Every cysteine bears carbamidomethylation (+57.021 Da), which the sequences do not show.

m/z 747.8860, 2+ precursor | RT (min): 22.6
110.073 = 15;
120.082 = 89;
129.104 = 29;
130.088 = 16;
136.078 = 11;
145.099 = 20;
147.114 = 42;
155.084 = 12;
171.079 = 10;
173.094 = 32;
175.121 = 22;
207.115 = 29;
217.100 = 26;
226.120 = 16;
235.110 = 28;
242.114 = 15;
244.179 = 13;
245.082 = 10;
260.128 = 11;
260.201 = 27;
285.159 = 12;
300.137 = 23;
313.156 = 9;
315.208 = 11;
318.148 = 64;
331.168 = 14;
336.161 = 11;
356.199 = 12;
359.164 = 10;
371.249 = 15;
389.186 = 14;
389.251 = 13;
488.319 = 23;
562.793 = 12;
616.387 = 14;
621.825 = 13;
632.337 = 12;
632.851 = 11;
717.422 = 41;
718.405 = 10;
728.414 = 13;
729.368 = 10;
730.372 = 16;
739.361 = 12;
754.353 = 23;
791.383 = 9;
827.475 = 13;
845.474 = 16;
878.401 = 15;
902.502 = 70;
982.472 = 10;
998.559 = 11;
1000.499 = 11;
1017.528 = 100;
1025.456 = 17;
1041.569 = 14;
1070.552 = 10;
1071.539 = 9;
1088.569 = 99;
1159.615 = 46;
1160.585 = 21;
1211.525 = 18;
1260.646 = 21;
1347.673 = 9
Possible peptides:
  FSTAADGQTQVEIK | 99%
PTMs: none | Calculated monoisotopic mass: 1493.7362 Da | Cleavages seen: 11 of 13 | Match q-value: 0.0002 | Source protein: Stress-70 protein, mitochondrial (HSPA9, P38646) | Position in protein: 472-485 | Taxon: Homo sapiens
Fragment assignments:
y1: 147.114
y2: 260.201
y4: 488.319
y6: 717.422
y7: 845.474
y8: 902.502
y9: 1017.528
y10: 1088.569
y11: 1159.615
y12: 1260.646
y13: 1347.673
b2: 235.110
b3: 336.161
y1-H2O: 129.104
y1-NH3: 130.088
y7-H2O: 827.475
y9-NH3: 1000.499
y10-H2O: 1070.552
y10-NH3: 1071.539
y12-H2O++: 621.825
b2-H2O: 217.100
b3-H2O: 318.148
b4-H2O: 389.186
a2: 207.115
prec-NH3++: 739.361
int(TA-CO): 145.099
int(TA-H2O): 155.084
int(TA): 173.094
int(STA-H2O): 242.114
int(STA): 260.128
imm. F: 120.082

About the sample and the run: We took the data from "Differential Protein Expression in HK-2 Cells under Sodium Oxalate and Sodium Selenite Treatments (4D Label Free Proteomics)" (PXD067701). The analysed material came from Homo sapiens. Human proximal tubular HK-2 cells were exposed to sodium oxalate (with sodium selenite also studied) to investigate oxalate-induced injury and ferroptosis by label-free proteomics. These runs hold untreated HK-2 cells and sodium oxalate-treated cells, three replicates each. Sample details: strain: HK-2; material: cells. The protein sample was treated with trypsin for digestion. Acquisition details: instrument Q Exactive, fragmentation HCD.